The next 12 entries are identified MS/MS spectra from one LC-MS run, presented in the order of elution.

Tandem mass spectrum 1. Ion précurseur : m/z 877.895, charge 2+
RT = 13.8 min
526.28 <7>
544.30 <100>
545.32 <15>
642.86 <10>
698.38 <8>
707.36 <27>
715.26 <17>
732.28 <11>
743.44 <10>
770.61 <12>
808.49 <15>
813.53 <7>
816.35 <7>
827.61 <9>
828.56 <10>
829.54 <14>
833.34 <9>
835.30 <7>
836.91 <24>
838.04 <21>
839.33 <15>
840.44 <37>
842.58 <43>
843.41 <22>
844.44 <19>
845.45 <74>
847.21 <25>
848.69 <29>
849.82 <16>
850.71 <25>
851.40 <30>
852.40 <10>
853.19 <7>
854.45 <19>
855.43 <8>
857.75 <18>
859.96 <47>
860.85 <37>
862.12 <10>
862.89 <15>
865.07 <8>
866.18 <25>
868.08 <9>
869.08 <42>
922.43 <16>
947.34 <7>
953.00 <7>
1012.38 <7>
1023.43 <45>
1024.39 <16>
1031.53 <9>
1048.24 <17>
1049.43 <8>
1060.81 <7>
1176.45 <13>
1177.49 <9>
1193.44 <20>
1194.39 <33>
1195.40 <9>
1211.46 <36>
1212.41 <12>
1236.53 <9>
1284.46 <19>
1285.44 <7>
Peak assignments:
| m/z | ion |
|---|---|
| 544.30 | y6 |
| 707.36 | y7 +Y |
| 808.49 | y8 +T |
| 922.43 | y9 +N |
| 1023.43 | y10 +T |
| 1236.53 | y12 +NV |
| 770.61 | y15++ +TSD |
| 827.61 | y16++ +N |
| 732.28 | b7 |
| 833.34 | b8 +T |
| 947.34 | b9 +N |
| 1211.46 | b11 +TY |
| 526.28 | y6-H2O |
| 715.26 | b7-NH3 |
| 816.35 | b8-NH3 |
| 1193.44 | b11-H2O |
| 869.08 | p-H2O++ |
| 545.32 | y6 iso1 |
| 1024.39 | y10 iso1 |
| 1212.41 | b11 iso1 |
Assignment: TNTSDNVTNTYPGDAGK - 99%
Share of listed intensity explained: 35% | Neutral mass: 1753.775 Da

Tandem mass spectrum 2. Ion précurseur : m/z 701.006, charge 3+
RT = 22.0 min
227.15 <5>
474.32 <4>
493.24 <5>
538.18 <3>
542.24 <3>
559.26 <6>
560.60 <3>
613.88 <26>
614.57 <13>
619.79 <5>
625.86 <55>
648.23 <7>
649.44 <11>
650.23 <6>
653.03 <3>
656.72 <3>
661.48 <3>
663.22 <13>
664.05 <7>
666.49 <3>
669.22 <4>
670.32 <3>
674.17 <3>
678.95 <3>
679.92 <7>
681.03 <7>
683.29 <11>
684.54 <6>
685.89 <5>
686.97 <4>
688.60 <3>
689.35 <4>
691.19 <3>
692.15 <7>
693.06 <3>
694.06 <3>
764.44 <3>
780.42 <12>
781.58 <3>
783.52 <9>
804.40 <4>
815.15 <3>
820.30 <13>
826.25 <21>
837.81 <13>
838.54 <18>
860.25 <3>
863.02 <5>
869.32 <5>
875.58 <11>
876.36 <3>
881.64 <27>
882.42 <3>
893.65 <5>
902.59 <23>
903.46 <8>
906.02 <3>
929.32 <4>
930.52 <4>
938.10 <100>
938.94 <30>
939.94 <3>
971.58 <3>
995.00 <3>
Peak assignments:
| m/z | ion |
|---|---|
| 613.88 | y11++ |
| 649.44 | y12++ +A |
| 780.42 | y14++ +M[Oxidation]D |
| 837.81 | y15++ +D |
| 902.59 | y16++ +E |
| 938.10 | y17++ +A |
| 625.86 | y17+++ |
| 227.15 | b2 +LL |
| 542.24 | b5 +AED |
| 689.35 | b6 +M[Oxidation] |
| 804.40 | b7 +D |
| 875.58 | b8 +A |
Assignment: LLAEDM[Oxidation]DAPGSPNSHIVYR - 99%
Share of listed intensity explained: 44% | Neutral mass: 2099.996 Da

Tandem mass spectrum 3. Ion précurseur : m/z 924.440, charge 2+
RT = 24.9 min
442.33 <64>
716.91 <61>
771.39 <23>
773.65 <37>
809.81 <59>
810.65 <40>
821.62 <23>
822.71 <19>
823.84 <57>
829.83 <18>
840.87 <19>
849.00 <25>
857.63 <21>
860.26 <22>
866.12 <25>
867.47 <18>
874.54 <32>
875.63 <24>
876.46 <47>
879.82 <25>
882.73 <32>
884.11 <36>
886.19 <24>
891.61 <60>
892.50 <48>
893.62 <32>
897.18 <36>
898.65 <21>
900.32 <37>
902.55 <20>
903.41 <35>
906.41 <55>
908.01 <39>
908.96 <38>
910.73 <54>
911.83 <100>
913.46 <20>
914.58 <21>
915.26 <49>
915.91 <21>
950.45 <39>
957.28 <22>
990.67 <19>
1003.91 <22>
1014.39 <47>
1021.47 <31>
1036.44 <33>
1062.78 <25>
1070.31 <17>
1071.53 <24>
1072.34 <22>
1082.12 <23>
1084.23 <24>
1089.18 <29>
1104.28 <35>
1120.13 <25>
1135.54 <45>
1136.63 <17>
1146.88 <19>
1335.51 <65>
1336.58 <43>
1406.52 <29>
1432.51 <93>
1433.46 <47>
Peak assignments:
| m/z | ion |
|---|---|
| 442.33 | y4 |
| 857.63 | y8 |
| 1135.54 | y10 +DY |
| 1335.51 | y12 +TV |
| 809.81 | y15++ +PSV |
| 867.47 | y16++ +D |
| 1406.52 | b13 |
| 915.26 | p-H2O++ |
| 1136.63 | y10 iso1 |
| 1336.58 | y12 iso1 |
Assignment: NDPSVTVDYNTAEPAVR - 90%
Share of listed intensity explained: 18% | Neutral mass: 1846.865 Da

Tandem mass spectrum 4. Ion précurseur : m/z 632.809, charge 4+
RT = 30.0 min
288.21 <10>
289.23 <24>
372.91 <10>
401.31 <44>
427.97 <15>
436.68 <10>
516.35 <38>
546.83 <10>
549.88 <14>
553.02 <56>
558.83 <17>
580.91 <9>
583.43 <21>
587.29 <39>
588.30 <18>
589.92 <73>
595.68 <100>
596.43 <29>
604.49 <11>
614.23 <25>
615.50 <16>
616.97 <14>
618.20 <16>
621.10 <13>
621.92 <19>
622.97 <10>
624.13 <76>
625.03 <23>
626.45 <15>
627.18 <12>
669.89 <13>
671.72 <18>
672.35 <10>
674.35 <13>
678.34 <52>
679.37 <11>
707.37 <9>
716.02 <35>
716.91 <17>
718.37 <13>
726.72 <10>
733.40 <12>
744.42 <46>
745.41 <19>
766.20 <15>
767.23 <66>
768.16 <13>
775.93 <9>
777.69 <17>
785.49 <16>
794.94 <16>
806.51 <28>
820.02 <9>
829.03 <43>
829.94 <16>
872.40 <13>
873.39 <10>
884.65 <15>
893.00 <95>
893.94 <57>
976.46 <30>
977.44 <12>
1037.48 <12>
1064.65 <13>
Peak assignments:
| m/z | ion |
|---|---|
| 288.21 | y2 +LR |
| 401.31 | y3 +I |
| 516.35 | y4 +D |
| 744.42 | y6 +LD |
| 372.91 | y6++ |
| 872.40 | y7 +Q |
| 624.13 | b6 |
| 716.02 | b13++ |
| 829.03 | b15++ +PE |
| 553.02 | b15+++ |
| 893.00 | b16++ +Q |
| 595.68 | b16+++ |
| 1064.65 | b19++ +LDD |
| 820.02 | b15-H2O++ or y21+++ |
| 625.03 | b6 iso1 |
| 745.41 | y6 iso1 |
Assignment: AC[Carbamidomethyl]VVHGSDLKDM[Oxidation]TPEQLDDILR - 99%
Share of listed intensity explained: 40% | Neutral mass: 2527.207 Da

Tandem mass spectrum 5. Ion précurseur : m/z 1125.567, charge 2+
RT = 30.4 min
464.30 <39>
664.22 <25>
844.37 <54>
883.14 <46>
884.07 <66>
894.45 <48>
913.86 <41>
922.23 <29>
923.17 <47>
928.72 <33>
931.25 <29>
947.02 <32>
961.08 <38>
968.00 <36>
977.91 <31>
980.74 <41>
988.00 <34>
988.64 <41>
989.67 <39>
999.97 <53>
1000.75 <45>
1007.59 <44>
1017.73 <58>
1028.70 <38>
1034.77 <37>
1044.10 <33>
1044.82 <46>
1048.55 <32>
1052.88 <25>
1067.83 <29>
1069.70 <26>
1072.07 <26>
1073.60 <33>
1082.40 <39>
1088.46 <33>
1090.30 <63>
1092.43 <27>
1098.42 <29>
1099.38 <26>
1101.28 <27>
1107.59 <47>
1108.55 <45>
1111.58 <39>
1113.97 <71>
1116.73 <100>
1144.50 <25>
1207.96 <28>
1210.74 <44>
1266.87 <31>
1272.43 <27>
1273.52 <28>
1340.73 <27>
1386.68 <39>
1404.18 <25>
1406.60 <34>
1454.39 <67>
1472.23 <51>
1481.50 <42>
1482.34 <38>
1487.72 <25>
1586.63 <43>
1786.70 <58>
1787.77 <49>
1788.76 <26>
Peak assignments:
| m/z | ion |
|---|---|
| 464.30 | y4 |
| 664.22 | y6 +AE |
| 1406.60 | y13 |
| 844.37 | b8 |
| 1144.50 | b11 +NSV |
| 1273.52 | b12 +E |
| 1386.68 | b13 +L |
| 1487.72 | b14 +T |
| 1586.63 | b15 +V |
| 1786.70 | b17 +AE |
| 922.23 | b18++ +G |
| 1052.88 | b20++ +PY |
| 1116.73 | p-H2O++ |
| 1787.77 | b17 iso1 |
Assignment: LSISGRDDNSVELTVAEGPYK - 90%
Share of listed intensity explained: 23% | Neutral mass: 2249.119 Da

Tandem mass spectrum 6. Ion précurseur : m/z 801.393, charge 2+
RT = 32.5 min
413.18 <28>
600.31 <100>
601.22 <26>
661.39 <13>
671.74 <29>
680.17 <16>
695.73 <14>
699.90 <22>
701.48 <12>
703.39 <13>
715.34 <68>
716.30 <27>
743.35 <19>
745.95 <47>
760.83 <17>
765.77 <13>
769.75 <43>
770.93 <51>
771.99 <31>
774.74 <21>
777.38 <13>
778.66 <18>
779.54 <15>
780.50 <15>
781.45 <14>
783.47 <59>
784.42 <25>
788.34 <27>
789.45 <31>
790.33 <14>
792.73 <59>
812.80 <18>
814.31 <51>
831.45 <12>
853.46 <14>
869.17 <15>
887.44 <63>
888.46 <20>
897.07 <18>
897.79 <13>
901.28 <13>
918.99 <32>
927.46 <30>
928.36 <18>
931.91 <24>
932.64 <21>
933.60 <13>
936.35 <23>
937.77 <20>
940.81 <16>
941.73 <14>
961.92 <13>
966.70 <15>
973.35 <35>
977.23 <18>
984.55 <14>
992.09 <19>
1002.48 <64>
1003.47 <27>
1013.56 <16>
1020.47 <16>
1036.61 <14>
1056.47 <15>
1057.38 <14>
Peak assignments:
| m/z | ion |
|---|---|
| 600.31 | y5 |
| 715.34 | y6 +D |
| 814.31 | y7 +V |
| 927.46 | y8 +I |
| 1056.47 | y9 +E |
| 788.34 | b7 |
| 887.44 | b8 +V |
| 1002.48 | b9 +D |
| 413.18 | b4-H2O |
| 984.55 | b9-H2O |
| 792.73 | p-H2O++ |
| 601.22 | y5 iso1 |
| 716.30 | y6 iso1 |
| 888.46 | b8 iso1 |
| 928.36 | y8 iso1 |
| 1003.47 | b9 iso1 |
Assignment: LGM[Oxidation]LDEIVDPEAQR - 90%
Share of listed intensity explained: 39% | Neutral mass: 1600.771 Da

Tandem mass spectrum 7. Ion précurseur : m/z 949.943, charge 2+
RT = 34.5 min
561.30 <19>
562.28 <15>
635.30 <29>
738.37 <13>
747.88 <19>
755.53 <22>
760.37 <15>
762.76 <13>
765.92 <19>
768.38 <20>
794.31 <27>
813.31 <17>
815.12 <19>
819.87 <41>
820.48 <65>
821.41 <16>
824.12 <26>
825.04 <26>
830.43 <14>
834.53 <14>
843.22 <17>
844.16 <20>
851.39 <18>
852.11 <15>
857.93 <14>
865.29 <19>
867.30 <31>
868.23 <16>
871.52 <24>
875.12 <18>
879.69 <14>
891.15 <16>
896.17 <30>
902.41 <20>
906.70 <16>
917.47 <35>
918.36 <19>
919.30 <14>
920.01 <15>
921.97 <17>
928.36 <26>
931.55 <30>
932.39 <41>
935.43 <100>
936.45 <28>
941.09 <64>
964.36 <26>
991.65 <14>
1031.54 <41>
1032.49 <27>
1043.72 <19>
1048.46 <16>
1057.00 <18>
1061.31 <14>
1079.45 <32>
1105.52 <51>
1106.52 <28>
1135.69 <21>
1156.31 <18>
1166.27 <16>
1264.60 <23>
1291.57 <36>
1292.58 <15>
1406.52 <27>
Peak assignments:
| m/z | ion |
|---|---|
| 635.30 | y5 |
| 820.48 | y7 +GQ |
| 935.43 | y8 +D |
| 1048.46 | y9 +I |
| 1105.52 | y10 +G |
| 1291.57 | y12 +GE |
| 1406.52 | y13 +D |
| 768.38 | y14++ +E |
| 825.04 | y15++ +L |
| 794.31 | b7 |
| 851.39 | b8 +G |
| 964.36 | b9 +I |
| 1079.45 | b10 +D |
| 1264.60 | b12 +GQ |
| 1061.31 | b10-H2O |
| 941.09 | p-H2O++ |
| 821.41 | y7 iso1 |
| 936.45 | y8 iso1 |
| 1106.52 | y10 iso1 |
| 1292.58 | y12 iso1 |
Assignment: YSLEDGEGIDGQSLM[Oxidation]IR - 99%
Share of listed intensity explained: 42% | Neutral mass: 1897.871 Da

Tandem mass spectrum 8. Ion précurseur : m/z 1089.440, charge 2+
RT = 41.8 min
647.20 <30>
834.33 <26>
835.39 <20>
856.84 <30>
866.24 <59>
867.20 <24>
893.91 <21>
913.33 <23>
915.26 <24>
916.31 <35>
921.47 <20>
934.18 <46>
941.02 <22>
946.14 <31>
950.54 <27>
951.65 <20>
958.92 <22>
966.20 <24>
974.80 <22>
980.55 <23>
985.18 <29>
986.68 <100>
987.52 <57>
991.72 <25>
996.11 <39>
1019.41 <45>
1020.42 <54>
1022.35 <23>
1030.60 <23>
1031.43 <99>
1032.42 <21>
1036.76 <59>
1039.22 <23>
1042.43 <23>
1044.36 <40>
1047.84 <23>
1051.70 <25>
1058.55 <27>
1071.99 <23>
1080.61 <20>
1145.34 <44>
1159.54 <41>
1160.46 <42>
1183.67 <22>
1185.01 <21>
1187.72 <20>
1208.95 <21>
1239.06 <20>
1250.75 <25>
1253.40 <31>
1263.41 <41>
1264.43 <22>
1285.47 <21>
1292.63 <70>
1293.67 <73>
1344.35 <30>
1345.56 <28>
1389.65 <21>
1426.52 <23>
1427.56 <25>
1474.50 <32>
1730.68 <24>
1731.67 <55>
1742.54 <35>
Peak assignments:
| m/z | ion |
|---|---|
| 915.26 | y8 |
| 1044.36 | y9 +E |
| 1159.54 | y10 +D |
| 1344.35 | y12 +GQ |
| 1731.67 | y15 +EEE |
| 834.33 | b7 |
| 1019.41 | b9 +GQ |
| 1263.41 | b11 +DE |
| 1426.52 | b12 +Y |
| 1080.61 | p-H2O++ |
| 1264.43 | b11 iso1 |
Assignment: AIFDEEEGQDEYDEATM[Oxidation]AV - 90%
Share of listed intensity explained: 17% | Neutral mass: 2176.865 Da

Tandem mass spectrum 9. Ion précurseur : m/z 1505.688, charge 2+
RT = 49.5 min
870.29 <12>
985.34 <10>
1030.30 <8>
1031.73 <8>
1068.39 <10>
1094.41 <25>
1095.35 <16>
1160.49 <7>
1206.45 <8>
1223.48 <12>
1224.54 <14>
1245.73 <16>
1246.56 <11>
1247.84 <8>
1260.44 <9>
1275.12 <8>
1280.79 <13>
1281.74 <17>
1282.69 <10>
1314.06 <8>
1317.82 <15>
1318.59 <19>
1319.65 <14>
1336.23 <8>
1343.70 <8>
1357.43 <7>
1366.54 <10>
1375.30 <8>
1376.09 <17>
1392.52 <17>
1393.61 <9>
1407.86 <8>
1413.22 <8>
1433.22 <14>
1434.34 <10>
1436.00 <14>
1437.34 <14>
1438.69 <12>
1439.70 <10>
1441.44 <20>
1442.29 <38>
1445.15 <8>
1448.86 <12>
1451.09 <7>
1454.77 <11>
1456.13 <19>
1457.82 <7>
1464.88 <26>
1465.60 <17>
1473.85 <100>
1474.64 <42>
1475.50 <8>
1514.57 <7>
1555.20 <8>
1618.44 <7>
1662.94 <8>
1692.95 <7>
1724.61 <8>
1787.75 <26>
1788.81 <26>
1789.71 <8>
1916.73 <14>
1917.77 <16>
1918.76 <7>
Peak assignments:
| m/z | ion |
|---|---|
| 870.29 | y7 |
| 985.34 | y8 +D |
| 1245.73 | y10 +LM[Oxidation] |
| 1392.52 | y11 +F |
| 1787.75 | y15 |
| 1916.73 | y16 +E |
| 1094.41 | b10 |
| 1223.48 | b11 +E |
| 1618.44 | b15 |
| 1206.45 | b11-NH3 |
| 1095.35 | b10 iso1 |
| 1246.56 | y10 iso1 |
| 1393.61 | y11 iso1 |
| 1788.81 | y15 iso1 |
| 1917.77 | y16 iso1 |
Assignment: YPGM[Oxidation]VNFGPDEPGQIFLM[Oxidation]DLNEQNPR - 90%
Share of listed intensity explained: 25% | Neutral mass: 3009.361 Da

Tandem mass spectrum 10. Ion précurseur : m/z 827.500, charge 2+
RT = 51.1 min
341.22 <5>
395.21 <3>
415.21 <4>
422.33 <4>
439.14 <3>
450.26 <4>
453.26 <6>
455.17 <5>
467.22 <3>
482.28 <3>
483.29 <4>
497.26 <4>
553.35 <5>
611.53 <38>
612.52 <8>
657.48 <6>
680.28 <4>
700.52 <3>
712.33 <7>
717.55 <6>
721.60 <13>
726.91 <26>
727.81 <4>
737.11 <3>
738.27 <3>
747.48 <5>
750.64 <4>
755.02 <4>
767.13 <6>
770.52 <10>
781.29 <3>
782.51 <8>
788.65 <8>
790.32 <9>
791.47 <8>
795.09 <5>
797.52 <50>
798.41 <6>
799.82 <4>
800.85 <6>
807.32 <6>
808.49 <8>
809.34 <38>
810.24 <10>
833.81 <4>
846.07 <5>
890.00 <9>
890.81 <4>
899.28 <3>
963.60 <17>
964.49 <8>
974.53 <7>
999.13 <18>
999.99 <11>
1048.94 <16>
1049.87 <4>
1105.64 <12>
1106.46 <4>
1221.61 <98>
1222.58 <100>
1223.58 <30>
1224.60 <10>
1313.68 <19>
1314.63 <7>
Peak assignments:
| m/z | ion |
|---|---|
| 422.33 | y3 +FQK |
| 747.48 | y6 +VII |
| 974.53 | y9 +GAV |
| 1313.68 | y12 +PLE |
| 657.48 | y12++ |
| 721.60 | y13++ +Q |
| 341.22 | b3 +VLQ |
| 680.28 | b6 +PLE |
| 808.49 | b8 +GA |
| 790.32 | b8-H2O |
| 1314.63 | y12 iso1 |
Assignment: VLQPLEGAVVIIFQK - 90%
Share of listed intensity explained: 11% | Neutral mass: 1652.985 Da

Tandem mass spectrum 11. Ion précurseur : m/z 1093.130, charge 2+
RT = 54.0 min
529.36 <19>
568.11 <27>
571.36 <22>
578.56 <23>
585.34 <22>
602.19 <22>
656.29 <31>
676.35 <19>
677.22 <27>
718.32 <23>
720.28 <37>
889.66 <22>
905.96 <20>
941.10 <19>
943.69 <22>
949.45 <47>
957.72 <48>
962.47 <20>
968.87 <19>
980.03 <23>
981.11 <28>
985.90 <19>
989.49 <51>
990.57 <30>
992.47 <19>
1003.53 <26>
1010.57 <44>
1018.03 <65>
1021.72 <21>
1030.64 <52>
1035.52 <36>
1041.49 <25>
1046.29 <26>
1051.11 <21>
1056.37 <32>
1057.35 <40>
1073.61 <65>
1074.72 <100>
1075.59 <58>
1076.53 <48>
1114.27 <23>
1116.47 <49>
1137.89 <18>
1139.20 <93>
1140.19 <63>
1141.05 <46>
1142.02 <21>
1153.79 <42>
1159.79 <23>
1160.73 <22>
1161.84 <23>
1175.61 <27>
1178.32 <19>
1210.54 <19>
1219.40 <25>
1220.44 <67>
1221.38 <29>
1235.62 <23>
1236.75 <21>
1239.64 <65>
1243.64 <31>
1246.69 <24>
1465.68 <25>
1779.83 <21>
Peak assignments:
| m/z | ion |
|---|---|
| 720.28 | y6 |
| 989.49 | y9 +GLV |
| 1175.61 | y11 +VS |
| 1246.69 | y12 +A |
| 980.03 | y20++ |
| 1010.57 | b11 |
| 1465.68 | b16 |
| 992.47 | b11-H2O |
| 1235.62 | b14-H2O |
| 990.57 | y9 iso1 |
| 1236.75 | b14-H2O iso1 |
Assignment: IIPAIATSTAAVSGLVALEM[Oxidation]IK - 90%
Share of listed intensity explained: 15% | Neutral mass: 2184.245 Da

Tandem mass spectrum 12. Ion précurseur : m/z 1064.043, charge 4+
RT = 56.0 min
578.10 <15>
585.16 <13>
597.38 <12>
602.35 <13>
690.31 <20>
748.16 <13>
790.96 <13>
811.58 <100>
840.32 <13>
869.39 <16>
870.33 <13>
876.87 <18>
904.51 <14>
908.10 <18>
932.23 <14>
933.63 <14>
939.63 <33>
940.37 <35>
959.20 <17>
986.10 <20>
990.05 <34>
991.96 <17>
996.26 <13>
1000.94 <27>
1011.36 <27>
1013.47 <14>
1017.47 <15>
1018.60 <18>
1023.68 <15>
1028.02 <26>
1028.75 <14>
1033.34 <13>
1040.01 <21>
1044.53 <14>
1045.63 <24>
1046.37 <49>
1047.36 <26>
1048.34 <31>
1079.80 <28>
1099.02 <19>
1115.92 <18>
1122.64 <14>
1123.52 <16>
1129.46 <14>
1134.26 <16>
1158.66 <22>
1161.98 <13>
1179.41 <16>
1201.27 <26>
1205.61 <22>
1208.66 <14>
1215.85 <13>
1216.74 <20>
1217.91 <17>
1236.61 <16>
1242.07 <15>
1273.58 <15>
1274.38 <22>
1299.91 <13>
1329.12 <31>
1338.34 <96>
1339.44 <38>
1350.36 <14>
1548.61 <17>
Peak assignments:
| m/z | ion |
|---|---|
| 869.39 | y8 |
| 940.37 | y9 +A |
| 1079.80 | y21++ |
| 991.96 | b18++ |
| 1273.58 | b23++ |
| 1338.34 | b24++ +E |
| 1329.12 | b24-H2O++ |
| 1048.34 | b19++ or b10-H2O |
Assignment: EGISQEALHTQM[Oxidation]LTAVQEISHLIEPLASAAQAEASQLGHK - 90%
Share of listed intensity explained: 19% | Neutral mass: 4252.143 Da

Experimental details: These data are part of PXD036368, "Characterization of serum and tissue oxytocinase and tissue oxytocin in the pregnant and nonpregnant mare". The sample analysed here came from Equus caballus. For digestion, trypsin was used. Mass spectrometer used: Orbitrap Fusion. MS2 resolution: low (0.5 m/z tolerance).